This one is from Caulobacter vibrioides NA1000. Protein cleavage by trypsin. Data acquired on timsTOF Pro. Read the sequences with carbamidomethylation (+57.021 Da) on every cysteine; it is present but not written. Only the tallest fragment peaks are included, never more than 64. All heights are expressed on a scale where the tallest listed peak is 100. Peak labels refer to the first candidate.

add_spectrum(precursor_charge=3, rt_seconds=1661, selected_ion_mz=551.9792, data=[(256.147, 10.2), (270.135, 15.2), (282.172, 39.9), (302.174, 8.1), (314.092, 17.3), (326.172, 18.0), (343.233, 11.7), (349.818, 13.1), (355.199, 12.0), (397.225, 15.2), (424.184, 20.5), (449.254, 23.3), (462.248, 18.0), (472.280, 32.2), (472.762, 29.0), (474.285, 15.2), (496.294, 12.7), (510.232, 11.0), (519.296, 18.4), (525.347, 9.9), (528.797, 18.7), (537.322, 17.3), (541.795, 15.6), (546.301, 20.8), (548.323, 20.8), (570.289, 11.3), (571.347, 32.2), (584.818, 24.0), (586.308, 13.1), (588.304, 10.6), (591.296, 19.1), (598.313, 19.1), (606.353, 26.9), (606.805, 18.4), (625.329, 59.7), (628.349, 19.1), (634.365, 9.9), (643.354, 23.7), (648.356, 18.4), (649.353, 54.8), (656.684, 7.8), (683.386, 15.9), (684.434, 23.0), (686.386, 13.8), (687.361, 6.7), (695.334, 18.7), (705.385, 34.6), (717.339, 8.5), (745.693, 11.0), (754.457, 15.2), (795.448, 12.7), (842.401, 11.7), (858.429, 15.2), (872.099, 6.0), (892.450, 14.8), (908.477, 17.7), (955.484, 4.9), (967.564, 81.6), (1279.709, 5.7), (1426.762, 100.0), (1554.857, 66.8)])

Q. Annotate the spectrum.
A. {"326.172": "VEP internal", "343.233": "y3", "397.225": "PWI internal", "472.280": "y4", "496.294": "PWIV internal", "546.301": "p-NH3+++", "548.323": "y9++", "571.347": "y5", "649.353": "y11++", "684.434": "y6", "687.361": "b6", "967.564": "y8", "1279.709": "y11-H2O", "1426.762": "y12", "1554.857": "y13"}

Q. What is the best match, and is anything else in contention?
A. VKESDKPWIVEPVK
Match probability: 0.99
Other candidates: n/a

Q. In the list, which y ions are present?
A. y3, y4, y5, y6, y8, y9, y11, y12 and y13.